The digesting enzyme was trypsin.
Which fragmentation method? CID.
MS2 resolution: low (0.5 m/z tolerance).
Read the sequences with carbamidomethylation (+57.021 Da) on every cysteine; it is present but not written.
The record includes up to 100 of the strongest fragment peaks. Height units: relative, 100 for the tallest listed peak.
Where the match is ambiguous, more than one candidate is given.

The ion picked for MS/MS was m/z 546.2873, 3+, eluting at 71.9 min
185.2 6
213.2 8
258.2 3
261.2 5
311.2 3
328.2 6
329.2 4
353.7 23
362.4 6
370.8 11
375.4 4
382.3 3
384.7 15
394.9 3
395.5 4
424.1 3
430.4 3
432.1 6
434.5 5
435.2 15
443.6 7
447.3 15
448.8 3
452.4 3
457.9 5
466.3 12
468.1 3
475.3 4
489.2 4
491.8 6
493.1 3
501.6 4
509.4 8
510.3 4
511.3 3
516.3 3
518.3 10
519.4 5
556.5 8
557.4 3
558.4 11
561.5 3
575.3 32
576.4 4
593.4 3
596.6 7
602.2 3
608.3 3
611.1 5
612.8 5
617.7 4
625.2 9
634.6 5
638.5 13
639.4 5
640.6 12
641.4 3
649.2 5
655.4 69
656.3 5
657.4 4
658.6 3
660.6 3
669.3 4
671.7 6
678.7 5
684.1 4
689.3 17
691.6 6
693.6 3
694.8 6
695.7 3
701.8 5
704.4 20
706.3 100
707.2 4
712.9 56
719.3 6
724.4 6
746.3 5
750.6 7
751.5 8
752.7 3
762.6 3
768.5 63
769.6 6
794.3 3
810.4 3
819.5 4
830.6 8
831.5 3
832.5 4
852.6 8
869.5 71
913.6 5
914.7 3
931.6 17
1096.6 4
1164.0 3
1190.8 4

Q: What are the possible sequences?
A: LVSLQNLYMQWNK [0.99]

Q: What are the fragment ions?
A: a(2) at 185.2, b(2) at 213.2, y(2) at 261.2, y(5) 2+ at 353.7, b(7) 2+ at 384.7, y(6) 2+ at 435.2, y(3) at 447.3, b(8) 2+ at 466.3, y(7) 2+ at 491.8, y(4)-NH3 at 558.4, y(4) at 575.3, y(4) isotope at 576.4, y(9) 2+ at 612.8, b(6) at 655.4, b(6) isotope at 656.3, b(11) 2+ or y(5)-NH3 at 689.3, y(5) at 706.3, y(5) isotope at 707.2, y(11) 2+ at 712.9, b(7) at 768.5, b(7) isotope at 769.6, y(6) at 869.5, b(8)-H2O at 913.6, b(8)-H2O isotope at 914.7, b(8) at 931.6, y(8) at 1096.6

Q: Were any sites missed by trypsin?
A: Zero missed sites.

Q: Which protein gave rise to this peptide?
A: Leucine-rich repeat transmembrane neuronal protein 3 (Lrrtm3, Q8BZ81, Mus musculus), residues 228 to 240 (shared; other genes: 1).